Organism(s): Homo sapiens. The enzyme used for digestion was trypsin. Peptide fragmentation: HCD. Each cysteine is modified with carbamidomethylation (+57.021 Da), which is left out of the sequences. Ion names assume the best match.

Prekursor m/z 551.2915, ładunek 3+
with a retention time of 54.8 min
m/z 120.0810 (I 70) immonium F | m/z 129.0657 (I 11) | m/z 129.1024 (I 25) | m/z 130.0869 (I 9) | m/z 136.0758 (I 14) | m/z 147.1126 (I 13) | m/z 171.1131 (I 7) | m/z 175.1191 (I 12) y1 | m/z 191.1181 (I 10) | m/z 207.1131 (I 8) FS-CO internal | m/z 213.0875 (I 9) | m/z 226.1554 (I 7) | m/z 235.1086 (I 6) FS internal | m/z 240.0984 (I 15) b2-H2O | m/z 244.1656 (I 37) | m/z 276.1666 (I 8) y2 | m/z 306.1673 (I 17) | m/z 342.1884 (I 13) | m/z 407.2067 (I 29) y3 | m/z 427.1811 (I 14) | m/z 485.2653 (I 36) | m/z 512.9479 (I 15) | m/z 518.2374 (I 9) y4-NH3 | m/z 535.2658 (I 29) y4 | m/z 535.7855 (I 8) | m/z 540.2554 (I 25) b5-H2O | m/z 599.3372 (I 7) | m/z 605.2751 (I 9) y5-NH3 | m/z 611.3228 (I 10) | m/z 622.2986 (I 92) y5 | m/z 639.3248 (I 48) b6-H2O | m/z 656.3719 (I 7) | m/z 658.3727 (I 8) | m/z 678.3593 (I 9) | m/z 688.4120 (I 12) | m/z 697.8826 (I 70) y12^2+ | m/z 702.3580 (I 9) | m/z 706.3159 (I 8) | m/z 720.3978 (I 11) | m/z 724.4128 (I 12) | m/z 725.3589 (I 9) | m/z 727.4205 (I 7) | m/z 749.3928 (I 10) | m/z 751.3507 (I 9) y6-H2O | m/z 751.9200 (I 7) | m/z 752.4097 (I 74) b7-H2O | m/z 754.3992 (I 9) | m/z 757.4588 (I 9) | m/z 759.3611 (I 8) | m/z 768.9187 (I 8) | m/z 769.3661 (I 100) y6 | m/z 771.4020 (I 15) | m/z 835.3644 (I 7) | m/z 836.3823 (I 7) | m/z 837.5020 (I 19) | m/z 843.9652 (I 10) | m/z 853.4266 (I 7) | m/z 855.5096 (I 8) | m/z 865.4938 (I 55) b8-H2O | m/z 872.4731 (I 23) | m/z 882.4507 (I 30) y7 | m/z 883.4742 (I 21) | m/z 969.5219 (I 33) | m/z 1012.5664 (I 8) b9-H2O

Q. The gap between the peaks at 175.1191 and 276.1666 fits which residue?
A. Subtraction gives 101.0475, which matches the residue mass of threonine (T) (101.0477).

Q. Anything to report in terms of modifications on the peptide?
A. None to report.

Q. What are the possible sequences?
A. EQGSRVLIFSQMTR, very strong

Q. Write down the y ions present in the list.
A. y1, y2, y3, y4, y5, y6, y7 and y12.

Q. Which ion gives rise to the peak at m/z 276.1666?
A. m/z 276.1666 corresponds to y2, i.e. the last 2 residues (TR), charge 1+.

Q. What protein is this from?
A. SWI/SNF-related matrix-associated actin-dependent regulator of chromatin subfamily A member 5 (SMARCA5, O60264), residues 497 to 510; number of other genes with the same peptide: 1.

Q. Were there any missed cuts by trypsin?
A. Yes, 1: after R5.